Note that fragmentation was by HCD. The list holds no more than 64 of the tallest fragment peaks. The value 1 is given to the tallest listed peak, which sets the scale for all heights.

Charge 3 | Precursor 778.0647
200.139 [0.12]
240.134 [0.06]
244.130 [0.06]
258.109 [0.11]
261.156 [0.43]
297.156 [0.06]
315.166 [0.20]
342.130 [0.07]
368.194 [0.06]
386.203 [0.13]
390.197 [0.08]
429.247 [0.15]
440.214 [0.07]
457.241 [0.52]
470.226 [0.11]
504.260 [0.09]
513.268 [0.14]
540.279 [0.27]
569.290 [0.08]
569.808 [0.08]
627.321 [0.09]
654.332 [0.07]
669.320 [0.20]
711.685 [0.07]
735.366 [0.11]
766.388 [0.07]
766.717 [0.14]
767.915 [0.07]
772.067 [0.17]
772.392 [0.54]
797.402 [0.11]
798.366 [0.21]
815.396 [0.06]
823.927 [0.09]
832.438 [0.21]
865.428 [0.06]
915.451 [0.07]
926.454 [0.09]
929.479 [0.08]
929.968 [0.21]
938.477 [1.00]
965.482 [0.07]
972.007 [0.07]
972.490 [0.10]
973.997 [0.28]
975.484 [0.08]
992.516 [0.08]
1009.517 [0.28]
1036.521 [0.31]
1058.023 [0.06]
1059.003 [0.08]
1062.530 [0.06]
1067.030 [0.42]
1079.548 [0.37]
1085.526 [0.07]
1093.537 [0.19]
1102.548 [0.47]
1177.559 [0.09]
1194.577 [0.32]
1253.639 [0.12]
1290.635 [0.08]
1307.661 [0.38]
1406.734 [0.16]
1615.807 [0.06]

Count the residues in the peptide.
Number of residues: 21.

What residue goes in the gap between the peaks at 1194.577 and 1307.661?
Gap 113.084: leucine or isoleucine (L/I), residue mass 113.084.

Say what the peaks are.
y2 +NK 261.156, y3 +E 390.197, y8 992.516, y9 +S 1079.548, y9 2+ 540.279, y10 +D 1194.577, y11 +L 1307.661, y11 2+ 654.332, y12 +V 1406.734, y13 2+ +K 767.915, y14 2+ +E 832.438, y16 2+ +PD 938.477, y17 2+ +A 973.997, y18 2+ +A 1009.517, y19 2+ +D 1067.030, y19 3+ 711.685, y20 2+ +A 1102.548, y20 3+ 735.366, b2 +KA 200.139, b3 +D 315.166, b4 +A 386.203, b5 +A 457.241, b7 +PD 669.320, b8 +E 798.366, b9 +K 926.454, b10 2+ +V 513.268, b11 2+ +L 569.808, b12 +D 1253.639, b12 2+ 627.321, b17 2+ 915.451, b18 2+ +I 972.007, b19 2+ +E 1036.521, b20 2+ +N 1093.537, y2-NH3 244.130, y8-NH3 975.484, y9-NH3 1062.530, y10-NH3 1177.559, y11-NH3 1290.635, y14-NH3 2+ 823.927, y16-H2O 2+ 929.479, y16-NH3 2+ 929.968, y17-NH3 2+ 965.482, y19-H2O 2+ 1058.023, b3-H2O 297.156, b4-H2O 368.194, b5-NH3 440.214, b10-H2O 2+ 504.260, a5 429.247, p-H2O 3+ 772.067, p-NH3 3+ 772.392, internal-AAP 240.134, internal-ADA 258.109, internal-PDE 342.130, internal-PDEK 470.226, internal-PDEKV 569.290

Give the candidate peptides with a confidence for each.
KADAAPDEKVLDSGFREIENK, probability 0.99